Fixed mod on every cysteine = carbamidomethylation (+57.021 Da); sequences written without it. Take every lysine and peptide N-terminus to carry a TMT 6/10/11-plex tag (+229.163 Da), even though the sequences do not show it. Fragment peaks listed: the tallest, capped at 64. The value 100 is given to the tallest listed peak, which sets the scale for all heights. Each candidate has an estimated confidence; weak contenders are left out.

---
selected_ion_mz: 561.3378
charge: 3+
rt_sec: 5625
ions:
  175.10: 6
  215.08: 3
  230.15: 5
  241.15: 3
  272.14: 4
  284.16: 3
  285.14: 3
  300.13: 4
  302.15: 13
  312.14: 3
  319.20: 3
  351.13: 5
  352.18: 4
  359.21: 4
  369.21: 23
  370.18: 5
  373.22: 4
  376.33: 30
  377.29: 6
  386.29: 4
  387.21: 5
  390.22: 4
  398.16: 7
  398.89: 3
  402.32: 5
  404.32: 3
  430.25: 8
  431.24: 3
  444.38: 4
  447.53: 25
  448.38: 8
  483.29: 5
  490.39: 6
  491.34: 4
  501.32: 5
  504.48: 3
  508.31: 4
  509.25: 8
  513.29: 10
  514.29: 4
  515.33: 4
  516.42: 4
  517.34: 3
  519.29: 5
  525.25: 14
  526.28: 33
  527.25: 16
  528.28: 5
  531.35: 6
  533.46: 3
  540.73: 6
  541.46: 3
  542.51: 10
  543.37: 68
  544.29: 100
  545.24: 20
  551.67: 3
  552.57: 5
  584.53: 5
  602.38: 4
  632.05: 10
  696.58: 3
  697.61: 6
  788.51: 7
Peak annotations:
175.10 → y1
402.32 → y3
515.33 → y4
602.38 → y5
302.15 → y5++
788.51 → y6
447.53 → b7++
513.29 → y9-H2O++
632.05 → b10-H2O++
483.29 → a3
Candidate: APIQGVVWSIINR
Reliability: highly likely, 90%
Molecular formula: C75[13C]4H129N20[15N]O19
Theoretical neutral mass: 1680.9878 Da
Precursor mass error: +2.2 ppm
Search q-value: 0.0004
Neutral mass: 1680.992 Da
Order taken from the database: A1-V7, I11-N12

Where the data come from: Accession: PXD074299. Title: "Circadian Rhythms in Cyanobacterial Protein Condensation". Organism(s): Synechococcus elongatus PCC 7942 = FACHB-805. Experimental condition: strain: PCC 7942; time: dusk; extract: insoluble pellet fraction. The proteins had been digested by trypsin. Data were collected with CID fragmentation on Orbitrap Fusion Lumos. MS2 resolution: low (0.5 m/z tolerance).